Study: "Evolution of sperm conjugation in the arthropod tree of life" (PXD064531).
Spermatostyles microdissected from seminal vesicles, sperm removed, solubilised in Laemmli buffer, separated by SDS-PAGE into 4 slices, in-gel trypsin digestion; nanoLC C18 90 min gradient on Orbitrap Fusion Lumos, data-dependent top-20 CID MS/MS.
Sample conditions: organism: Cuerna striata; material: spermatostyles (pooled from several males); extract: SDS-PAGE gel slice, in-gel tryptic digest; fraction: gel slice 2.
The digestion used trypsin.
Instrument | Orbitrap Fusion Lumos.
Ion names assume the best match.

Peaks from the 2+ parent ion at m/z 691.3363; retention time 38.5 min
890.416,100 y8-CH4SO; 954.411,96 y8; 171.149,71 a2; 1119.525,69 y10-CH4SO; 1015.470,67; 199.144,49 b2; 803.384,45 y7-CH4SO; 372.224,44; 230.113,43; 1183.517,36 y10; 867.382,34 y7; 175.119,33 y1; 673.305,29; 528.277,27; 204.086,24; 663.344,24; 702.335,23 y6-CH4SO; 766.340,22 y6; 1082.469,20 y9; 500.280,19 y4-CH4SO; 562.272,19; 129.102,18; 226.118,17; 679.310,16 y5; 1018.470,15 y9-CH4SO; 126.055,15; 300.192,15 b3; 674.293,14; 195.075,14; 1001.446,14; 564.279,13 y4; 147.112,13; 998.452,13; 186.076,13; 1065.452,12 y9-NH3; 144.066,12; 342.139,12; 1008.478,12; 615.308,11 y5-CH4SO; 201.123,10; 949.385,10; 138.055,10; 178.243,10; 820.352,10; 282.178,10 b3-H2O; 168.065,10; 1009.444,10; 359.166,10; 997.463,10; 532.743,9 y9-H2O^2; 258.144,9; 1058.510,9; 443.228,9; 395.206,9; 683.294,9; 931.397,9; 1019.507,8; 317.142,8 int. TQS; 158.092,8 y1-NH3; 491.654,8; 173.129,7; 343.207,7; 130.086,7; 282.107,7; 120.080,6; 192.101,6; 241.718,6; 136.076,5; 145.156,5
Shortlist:
1) VVTQSTSDEM[Oxidation]LR | 99%
Formula: C55H96N16O23S
Calculated monoisotopic mass: 1380.6555 Da
Error: +1.8 ppm
Intensity explained: 53%